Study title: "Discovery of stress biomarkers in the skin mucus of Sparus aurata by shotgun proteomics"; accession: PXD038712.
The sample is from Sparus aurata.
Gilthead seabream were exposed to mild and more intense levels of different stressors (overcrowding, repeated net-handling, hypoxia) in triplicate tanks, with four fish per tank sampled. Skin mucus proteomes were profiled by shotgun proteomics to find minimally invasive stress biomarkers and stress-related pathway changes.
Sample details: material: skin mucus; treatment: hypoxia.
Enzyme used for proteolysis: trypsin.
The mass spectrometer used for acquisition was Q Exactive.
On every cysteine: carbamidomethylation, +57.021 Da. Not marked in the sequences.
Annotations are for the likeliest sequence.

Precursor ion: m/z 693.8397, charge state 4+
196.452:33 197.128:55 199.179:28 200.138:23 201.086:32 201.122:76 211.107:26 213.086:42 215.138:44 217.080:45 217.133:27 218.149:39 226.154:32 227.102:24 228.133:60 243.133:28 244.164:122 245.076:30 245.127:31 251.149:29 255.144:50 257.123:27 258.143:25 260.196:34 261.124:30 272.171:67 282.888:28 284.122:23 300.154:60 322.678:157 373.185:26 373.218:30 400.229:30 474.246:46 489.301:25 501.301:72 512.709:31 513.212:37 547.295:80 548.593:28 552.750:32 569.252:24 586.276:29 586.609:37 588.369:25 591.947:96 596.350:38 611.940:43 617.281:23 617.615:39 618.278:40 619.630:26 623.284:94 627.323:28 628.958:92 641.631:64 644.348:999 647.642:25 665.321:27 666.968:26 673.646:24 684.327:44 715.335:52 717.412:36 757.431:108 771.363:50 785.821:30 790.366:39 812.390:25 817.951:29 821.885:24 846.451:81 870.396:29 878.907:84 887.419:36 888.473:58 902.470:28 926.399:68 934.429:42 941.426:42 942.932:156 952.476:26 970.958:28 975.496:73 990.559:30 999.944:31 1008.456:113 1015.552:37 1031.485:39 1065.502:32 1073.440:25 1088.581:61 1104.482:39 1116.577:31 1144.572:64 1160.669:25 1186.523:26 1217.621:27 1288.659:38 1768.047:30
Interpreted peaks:
y2+	272.171
y3+	400.229
y4+	547.295
y5+	644.348
y5++	322.678
y6+	757.431
y7+	888.473
b2+	245.076
b6+	715.335
b7+	812.390
b8+	941.426
b9+	1104.482
b9++	552.750
b11++	665.321
b13++	771.363
b14++	821.885
b15++	878.907
b15+++	586.276
b16++	942.932
b16+++	628.958
b17++	1008.456
y2-NH3+	255.144
y5-NH3+	627.323
b15-NH3++	870.396
b16-NH3++	934.429
b17-NH3++	999.944
a2+	217.080
internal EA	201.086
internal PD	213.086
internal PF-CO	217.133
internal KP	226.154
internal PE	227.102
internal PF	245.127
internal YP	261.124
internal PFQ	373.185
b15+++ iso1	586.609
Match: DEADRKPEYPKPDTNQMIPFQPR
Conf.: 99%
Alternatives: n/a
Elemental formula: C121H186N34O39S; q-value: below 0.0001; Source protein: Cleavage stimulation factor subunit 3 (CSTF3, A0A671VH62); Residues: 583-605; Neutral mass: 2771.330 Da